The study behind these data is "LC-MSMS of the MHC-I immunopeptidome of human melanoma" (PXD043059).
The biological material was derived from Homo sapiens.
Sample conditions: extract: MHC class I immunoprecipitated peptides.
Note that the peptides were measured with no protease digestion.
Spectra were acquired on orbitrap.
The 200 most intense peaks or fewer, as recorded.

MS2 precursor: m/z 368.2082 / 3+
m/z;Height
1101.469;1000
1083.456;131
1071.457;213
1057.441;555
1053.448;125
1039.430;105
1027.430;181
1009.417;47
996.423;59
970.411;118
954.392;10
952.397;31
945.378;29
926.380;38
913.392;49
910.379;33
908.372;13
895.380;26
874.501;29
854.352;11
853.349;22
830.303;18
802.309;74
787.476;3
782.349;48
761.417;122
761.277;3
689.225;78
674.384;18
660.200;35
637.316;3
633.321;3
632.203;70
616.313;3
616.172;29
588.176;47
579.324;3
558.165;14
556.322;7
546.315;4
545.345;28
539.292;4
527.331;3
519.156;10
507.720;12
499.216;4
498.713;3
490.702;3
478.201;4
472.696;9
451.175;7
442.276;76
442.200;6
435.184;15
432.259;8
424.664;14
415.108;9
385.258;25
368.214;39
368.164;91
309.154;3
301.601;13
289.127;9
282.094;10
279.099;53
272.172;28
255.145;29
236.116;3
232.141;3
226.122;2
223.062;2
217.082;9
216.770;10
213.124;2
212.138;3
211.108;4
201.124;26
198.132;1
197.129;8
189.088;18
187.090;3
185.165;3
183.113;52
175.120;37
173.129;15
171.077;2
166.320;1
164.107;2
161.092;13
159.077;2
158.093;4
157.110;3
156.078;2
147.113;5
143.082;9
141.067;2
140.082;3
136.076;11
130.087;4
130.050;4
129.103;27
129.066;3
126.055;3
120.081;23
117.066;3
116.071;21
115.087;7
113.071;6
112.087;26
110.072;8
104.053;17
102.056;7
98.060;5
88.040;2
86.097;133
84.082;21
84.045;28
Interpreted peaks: 147.113 y1 +K, 432.259 y3 +RE, 545.345 y4 +L, 674.384 y5 +E, 761.417 y6 +S, 874.501 y7 +I, 129.103 y1-H2O, 130.087 y1-NH3, 527.331 y4-H2O, 211.108 b2-H2O, 102.056 a1, 201.124 a2, 84.045 imm(E-H2O), 84.082 imm(K-NH3), 86.097 imm(L/I), 112.087 imm(R-NH3)
Best hit: EVISELREK 0.90
Molecular formula: C47H83N13O17
Theoretical neutral mass: 1101.6030 Da
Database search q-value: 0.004
Protein's organism: Homo sapiens
Observed mass: 1101.603 Da
Order taken from the database: E1-V2, R7-E8